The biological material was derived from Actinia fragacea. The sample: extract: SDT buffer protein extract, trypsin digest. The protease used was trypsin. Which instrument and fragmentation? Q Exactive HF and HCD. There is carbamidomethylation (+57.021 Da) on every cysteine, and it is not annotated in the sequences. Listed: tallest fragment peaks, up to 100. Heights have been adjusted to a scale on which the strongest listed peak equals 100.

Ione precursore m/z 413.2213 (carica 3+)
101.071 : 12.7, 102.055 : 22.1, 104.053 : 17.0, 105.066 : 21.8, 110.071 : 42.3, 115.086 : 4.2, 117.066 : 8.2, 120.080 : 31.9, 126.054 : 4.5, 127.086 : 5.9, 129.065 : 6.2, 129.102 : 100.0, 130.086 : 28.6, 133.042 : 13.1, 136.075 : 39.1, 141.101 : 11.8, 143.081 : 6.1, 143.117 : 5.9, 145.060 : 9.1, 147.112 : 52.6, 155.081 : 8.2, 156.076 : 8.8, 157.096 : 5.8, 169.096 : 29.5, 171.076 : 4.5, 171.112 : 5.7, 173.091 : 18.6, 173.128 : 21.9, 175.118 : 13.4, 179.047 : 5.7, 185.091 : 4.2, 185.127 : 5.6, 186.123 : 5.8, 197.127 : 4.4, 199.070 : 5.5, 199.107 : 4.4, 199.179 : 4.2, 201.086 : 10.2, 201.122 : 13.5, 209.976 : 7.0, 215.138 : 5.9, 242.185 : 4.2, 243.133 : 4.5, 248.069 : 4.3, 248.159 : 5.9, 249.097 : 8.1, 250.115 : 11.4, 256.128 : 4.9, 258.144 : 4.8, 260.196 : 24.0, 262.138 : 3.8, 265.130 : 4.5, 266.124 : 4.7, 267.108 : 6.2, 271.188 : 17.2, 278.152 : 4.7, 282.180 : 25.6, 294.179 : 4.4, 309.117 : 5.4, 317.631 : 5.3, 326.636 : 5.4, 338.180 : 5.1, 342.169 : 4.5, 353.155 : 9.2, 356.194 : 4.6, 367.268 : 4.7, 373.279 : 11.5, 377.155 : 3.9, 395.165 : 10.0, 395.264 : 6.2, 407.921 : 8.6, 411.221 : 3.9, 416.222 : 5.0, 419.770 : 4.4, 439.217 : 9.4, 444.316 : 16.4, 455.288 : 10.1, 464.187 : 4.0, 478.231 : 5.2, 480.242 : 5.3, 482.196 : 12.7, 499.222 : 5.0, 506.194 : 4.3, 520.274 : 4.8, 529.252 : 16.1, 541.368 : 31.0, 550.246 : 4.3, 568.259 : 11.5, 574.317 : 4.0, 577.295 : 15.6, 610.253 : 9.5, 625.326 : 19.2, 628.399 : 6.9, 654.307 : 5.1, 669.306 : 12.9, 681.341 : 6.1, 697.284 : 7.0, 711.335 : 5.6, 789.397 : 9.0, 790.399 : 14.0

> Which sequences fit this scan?
1. SQHEQSPAIIK (99%)

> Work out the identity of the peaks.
[(101.071, "Q immonium"), (102.055, "E immonium"), (110.071, "H immonium"), (129.102, "y(1)-H2O"), (130.086, "y(1)-NH3"), (147.112, "y(1)"), (199.070, "b(2)-NH3"), (242.185, "y(2)-H2O"), (256.128, "int SPA"), (260.196, "y(2)"), (271.188, "y(5)++"), (282.180, "int PAI"), (353.155, "b(3)"), (373.279, "y(3)"), (377.155, "int QHE-H2O"), (395.165, "int QHE"), (395.264, "int PAII"), (444.316, "y(4)"), (464.187, "b(4)-H2O"), (482.196, "b(4)"), (541.368, "y(5)"), (610.253, "b(5)"), (628.399, "y(6)"), (697.284, "b(6)")]